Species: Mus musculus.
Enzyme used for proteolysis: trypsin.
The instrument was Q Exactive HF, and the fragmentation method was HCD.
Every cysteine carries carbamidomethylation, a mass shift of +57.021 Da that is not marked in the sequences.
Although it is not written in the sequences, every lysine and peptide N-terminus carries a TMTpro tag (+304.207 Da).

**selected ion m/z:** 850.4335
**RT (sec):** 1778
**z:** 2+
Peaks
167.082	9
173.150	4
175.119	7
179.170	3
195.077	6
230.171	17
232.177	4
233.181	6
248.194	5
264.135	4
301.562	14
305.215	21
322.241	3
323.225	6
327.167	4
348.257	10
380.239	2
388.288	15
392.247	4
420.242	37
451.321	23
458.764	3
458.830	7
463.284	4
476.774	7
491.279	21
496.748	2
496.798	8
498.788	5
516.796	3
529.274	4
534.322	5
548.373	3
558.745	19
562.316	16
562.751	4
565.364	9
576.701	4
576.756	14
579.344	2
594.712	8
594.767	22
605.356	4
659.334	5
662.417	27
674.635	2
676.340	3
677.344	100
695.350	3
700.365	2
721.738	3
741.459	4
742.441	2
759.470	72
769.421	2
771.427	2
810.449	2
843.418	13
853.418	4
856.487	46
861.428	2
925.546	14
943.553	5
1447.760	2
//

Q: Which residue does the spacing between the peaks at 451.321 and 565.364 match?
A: Here the gap is 114.043, a match for asparagine (N) with its residue mass of 114.043.

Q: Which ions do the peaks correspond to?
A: 451.321 (y(1)) | 565.364 (y(2)) | 662.417 (y(3)) | 759.470 (y(4)) | 420.242 (b(1)) | 491.279 (b(2)) | 562.316 (b(3)) | 677.344 (b(4)) | 741.459 (y(4)-H2O) | 742.441 (y(4)-NH3) | 925.546 (y(6)-H3PO4) | 659.334 (b(4)-H2O) | 843.418 (b(6)-H3PO4) | 392.247 (a(1)) | 463.284 (a(2)) | 534.322 (a(3)) | 305.215 (cleaved tag)

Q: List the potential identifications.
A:
#1 DAADPS(ph)PPNK, 99%

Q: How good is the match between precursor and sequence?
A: The computed m/z is 850.4310; the error is therefore +2.9 ppm.

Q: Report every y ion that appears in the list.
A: y1, y2, y3 and y4.

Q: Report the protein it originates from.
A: WW domain-containing adapter protein with coiled-coil (Wac, Q924H7), residues 48 to 57.

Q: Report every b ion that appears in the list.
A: b1, b2, b3 and b4.